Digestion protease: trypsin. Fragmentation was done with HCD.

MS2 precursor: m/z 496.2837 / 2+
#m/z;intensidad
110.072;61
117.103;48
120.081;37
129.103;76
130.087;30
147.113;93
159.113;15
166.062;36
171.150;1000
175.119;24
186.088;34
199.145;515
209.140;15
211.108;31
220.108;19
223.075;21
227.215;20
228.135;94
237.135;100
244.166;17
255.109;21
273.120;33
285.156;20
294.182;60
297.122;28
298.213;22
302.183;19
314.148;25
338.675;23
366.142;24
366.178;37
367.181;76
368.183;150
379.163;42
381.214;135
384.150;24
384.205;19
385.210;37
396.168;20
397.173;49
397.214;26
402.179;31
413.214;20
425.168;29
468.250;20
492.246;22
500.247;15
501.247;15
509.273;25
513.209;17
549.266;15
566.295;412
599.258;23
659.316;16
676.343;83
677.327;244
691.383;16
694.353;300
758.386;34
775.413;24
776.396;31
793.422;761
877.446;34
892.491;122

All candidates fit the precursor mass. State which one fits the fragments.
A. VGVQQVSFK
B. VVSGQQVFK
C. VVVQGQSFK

Option: C; peptide: VVVQGQSFK. Matched b and y fragment ions: 4 for A, 6 for B and 11 for C.

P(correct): 0.99
What each peak is: y1 at 147.11; y2 at 294.18; y3 at 381.21; y4 at 509.27; y5 at 566.30; y6 at 694.35; y7 at 793.42; y7^2 at 397.21; y8 at 892.49; b2 at 199.15; b3 at 298.21; y1-H2O at 129.10; y1-NH3 at 130.09; y4-NH3 at 492.25; y5-NH3 at 549.27; y6-H2O at 676.34; y6-NH3 at 677.33; y6-H2O^2 at 338.68; y7-H2O at 775.41; y7-NH3 at 776.40; a2 at 171.15; int(QG) at 186.09; int(VQ) at 228.14; int(GQS-H2O) at 255.11; int(GQS) at 273.12; int(VQG) at 285.16; int(QGQ) at 314.15; int(VQGQ) at 413.21; imm F at 120.08